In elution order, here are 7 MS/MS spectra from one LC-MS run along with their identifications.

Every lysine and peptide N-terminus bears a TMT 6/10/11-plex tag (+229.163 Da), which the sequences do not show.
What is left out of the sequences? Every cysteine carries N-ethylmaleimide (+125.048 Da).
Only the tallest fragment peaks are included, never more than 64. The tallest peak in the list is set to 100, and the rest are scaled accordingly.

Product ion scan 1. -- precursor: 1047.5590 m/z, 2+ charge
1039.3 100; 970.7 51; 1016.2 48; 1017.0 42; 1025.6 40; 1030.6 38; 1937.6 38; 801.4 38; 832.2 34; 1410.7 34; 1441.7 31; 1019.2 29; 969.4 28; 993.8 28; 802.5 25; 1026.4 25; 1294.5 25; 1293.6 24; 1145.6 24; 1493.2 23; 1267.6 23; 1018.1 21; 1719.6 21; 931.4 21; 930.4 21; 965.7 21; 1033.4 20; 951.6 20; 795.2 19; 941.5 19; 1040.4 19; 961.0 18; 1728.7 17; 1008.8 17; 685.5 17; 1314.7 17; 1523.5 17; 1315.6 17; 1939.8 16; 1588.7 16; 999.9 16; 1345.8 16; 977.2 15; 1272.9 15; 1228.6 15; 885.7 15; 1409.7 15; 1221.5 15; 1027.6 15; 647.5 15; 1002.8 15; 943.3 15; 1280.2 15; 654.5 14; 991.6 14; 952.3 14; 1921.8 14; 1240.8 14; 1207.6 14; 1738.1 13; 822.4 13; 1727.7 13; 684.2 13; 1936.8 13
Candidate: HGFNHQTLEFFMK (prob. 99%)
Annotation:
654.5  y3
685.5  b4
801.4  y4
802.5  y4 iso1
822.4  b5
930.4  y5
1033.4  b7-H2O
1039.3  parent-NH3²⁺
1293.6  b9
1409.7  y9
1523.5  y10
1727.7  y12

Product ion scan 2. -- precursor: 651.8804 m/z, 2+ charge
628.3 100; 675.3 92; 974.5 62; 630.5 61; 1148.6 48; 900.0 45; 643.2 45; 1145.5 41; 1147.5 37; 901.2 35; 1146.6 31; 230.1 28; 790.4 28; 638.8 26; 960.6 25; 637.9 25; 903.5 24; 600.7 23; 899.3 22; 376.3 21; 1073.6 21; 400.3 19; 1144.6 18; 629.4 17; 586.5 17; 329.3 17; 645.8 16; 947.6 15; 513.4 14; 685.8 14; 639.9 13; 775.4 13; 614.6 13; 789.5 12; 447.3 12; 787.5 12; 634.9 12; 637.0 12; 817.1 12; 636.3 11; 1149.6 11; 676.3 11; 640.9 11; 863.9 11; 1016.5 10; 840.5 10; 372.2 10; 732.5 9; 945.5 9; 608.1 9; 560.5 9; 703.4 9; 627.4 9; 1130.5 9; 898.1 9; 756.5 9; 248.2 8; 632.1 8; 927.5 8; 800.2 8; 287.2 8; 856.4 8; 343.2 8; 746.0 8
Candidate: GLLDCAK (prob. 99%)
Annotation:
287.2  b1
372.2  a2
376.3  y1
400.3  b2
447.3  y2
513.4  b3
628.3  b4
629.4  b4 iso1
643.2  parent-H2O²⁺
675.3  y3
676.3  y3 iso1
790.4  y4
856.4  b5
903.5  y5
927.5  b6
1016.5  y6

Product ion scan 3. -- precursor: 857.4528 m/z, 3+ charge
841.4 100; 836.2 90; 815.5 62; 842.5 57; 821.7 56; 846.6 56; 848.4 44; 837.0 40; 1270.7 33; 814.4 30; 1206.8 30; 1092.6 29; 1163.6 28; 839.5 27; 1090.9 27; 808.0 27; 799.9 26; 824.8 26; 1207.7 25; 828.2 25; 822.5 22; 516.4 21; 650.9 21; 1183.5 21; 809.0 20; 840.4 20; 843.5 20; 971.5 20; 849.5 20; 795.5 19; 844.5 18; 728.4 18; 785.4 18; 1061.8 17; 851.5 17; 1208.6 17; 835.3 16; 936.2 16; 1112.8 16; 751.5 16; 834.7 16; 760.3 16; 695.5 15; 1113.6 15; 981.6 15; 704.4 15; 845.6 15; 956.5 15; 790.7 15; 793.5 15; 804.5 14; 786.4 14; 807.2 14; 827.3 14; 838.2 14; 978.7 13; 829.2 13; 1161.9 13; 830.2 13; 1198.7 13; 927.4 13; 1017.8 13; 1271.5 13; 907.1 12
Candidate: ASGAVGLSYGAHSNLCVNQIVR (prob. 99%)
Annotation:
516.4  b4
650.9  b12²⁺
704.4  y11²⁺
728.4  y6
751.5  b14²⁺
785.4  b7
808.0  b15²⁺
851.5  parent-H2O³⁺
956.5  y7
971.5  b17²⁺
978.7  y17²⁺
1092.6  b10 or b19²⁺
1163.6  b11
1198.7  b21²⁺
1270.7  y10
1271.5  y10 iso1

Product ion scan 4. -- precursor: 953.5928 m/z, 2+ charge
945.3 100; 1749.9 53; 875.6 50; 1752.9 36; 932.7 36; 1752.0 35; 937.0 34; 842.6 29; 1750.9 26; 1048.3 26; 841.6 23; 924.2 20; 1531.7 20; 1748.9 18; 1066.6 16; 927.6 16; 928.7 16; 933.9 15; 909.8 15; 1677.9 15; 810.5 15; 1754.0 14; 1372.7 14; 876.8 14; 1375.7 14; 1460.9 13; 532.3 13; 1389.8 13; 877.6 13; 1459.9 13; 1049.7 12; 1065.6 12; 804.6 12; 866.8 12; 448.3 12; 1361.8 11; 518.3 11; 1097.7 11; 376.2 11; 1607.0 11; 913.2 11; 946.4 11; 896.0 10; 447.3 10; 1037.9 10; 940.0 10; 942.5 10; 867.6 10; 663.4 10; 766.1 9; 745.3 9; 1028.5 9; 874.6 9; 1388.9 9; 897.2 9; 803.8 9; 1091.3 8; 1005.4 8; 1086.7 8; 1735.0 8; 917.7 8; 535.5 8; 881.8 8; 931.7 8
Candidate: AFSQFVRPLIAAK (prob. 99%)
Annotation:
376.2  y1
447.3  y2
448.3  b2
518.3  y3
535.5  b3
663.4  b4
766.1  b12²⁺
803.8  y12²⁺
810.5  b5
841.6  y6
881.8  a6
909.8  b6
1065.6  b7
1388.9  b10
1459.9  b11
1460.9  b11 iso1

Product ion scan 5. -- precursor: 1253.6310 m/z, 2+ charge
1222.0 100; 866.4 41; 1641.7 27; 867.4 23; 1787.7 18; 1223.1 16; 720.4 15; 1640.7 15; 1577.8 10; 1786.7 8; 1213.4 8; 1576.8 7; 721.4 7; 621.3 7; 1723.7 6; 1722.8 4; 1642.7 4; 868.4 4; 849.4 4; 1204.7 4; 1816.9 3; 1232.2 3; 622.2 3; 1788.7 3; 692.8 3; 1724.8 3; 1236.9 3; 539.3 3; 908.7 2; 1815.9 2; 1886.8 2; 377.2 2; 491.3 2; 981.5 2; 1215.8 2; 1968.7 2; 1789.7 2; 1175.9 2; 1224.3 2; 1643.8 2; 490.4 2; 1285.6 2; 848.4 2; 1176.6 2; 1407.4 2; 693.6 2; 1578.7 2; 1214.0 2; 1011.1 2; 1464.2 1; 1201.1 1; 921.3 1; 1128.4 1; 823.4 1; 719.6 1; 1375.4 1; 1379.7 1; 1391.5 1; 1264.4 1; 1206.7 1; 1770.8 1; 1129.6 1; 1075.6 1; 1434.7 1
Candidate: FIMVPSGNM[Oxidation]GVFDPTEIHNR (prob. 90%)
Annotation:
377.2  b1
539.3  y4
621.3  b3
622.2  b3 iso1
720.4  b4
721.4  b4 iso1
849.4  y7-NH3
866.4  y7
867.4  y7 iso1
981.5  y8
1204.7  b9-H2O
1640.7  b13
1786.7  y16

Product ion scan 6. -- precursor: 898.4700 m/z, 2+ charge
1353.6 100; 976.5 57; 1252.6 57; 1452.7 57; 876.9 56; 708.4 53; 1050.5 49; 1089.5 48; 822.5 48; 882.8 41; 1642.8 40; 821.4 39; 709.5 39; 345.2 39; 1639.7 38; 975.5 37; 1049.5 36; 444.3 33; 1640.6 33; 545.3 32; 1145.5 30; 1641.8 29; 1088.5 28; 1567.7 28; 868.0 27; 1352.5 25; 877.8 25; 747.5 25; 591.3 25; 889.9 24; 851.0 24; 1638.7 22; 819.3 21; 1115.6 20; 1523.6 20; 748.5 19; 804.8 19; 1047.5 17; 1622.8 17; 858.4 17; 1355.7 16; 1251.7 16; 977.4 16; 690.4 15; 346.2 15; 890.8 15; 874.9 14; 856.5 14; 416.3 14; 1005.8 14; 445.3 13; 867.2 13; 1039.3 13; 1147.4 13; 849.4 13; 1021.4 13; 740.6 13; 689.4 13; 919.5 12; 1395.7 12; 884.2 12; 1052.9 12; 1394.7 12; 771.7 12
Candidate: DVTYICPFTGAVR (prob. 99%)
Annotation:
345.2  y3 or b1
416.3  a2
444.3  b2
445.3  b2 iso1
545.3  b3
690.4  b4-H2O
708.4  b4
747.5  y7
821.4  b5
975.5  y8
1049.5  b6
1088.5  y9
1251.7  y10
1352.5  y11
1394.7  b9
1395.7  b9 iso1

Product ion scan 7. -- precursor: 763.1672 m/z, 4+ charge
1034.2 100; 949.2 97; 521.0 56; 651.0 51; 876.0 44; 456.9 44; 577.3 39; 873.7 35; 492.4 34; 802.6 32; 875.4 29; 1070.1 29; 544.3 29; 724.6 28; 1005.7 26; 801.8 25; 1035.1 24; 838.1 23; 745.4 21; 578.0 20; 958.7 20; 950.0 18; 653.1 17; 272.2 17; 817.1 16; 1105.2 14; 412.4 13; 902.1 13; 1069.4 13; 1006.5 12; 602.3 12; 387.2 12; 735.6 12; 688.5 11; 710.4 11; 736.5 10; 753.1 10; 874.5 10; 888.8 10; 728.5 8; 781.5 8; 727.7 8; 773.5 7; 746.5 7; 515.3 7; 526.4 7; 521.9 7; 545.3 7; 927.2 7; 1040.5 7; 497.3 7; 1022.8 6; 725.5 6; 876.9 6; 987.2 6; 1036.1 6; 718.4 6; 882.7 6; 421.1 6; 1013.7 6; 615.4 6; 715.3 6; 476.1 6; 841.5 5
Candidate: AGSVPSLAAGLFFGGLAGLGAYQLSQDPR (prob. 99%)
Annotation:
272.2  y2
387.2  y3
456.9  b8²⁺
492.4  b9²⁺
497.3  y4-H2O
515.3  y4
521.0  b10²⁺
526.4  b4-H2O
544.3  b4
545.3  b4 iso1
577.3  b11²⁺
602.3  y5
651.0  b12²⁺
653.1  y12²⁺
688.5  y13²⁺
710.4  b6-H2O
715.3  y6
724.6  b13²⁺
728.5  b6
753.1  b14²⁺
773.5  y15²⁺
781.5  b15²⁺
801.8  y16²⁺
838.1  b16²⁺
841.5  b7
873.7  b17²⁺
875.4  y17²⁺
902.1  b18²⁺
949.2  y18²⁺
958.7  b19²⁺
987.2  b20²⁺
1005.7  y19²⁺
1013.7  b21-H2O²⁺
1034.2  y20²⁺
1040.5  b10
1069.4  y21²⁺
1105.2  y22²⁺

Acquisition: Taxon: Mus musculus. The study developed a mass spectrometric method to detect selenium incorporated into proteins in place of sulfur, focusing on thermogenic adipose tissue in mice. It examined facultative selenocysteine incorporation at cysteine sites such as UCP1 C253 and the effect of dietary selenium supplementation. Enzymatic digestion was performed using trypsin. The spectra come from LTQ Orbitrap Velos, and fragmentation was by CID. Fragment tolerance: 0.5 m/z.